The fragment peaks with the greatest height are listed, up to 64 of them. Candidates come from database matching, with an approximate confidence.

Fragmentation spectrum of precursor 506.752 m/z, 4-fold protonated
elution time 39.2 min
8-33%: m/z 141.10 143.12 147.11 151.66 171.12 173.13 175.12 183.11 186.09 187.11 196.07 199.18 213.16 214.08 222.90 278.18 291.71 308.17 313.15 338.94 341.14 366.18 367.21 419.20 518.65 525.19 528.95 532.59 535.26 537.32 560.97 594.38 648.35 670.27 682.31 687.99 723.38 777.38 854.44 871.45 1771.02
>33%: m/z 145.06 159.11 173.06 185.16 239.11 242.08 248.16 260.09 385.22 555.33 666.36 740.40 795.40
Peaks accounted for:
147.11: y1 +K
248.16: y2 +T
385.22: y3 +H
555.33: y5 +GI
740.40: y7 +GQ
871.45: y8 +M
173.06: b2 +DG
260.09: b3 +S
367.21: y3-H2O
537.32: y5-H2O
666.36: y6-NH3
723.38: y7-NH3
242.08: b3-H2O
341.14: b4-H2O
145.06: a2
159.11: int. SV-CO
185.16: int. VL-CO
186.09: int. GQ
187.11: int. SV
213.16: int. VL
239.11: int. TH
308.17: int. GIH
Possible peptides:
1. DGSVLVTHGGTEMGQGIHTK: 90%
Modifications: none | Molecular formula: C84H138N26O30S | Monoisotopic mass: 2022.9793 Da | Matched intensity: 62% | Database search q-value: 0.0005 | Observed mass: 2022.979 Da

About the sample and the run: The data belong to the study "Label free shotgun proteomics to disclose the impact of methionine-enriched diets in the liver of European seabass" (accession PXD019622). The biological material was derived from Dicentrarchus labrax. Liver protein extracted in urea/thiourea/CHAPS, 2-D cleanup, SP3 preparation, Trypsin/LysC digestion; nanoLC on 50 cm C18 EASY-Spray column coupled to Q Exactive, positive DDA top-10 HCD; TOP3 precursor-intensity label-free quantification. Conditions of this sample: material: liver; time: 85 days of feeding. Enzymatic digestion was performed using trypsin. The mass spectrometer was Q Exactive.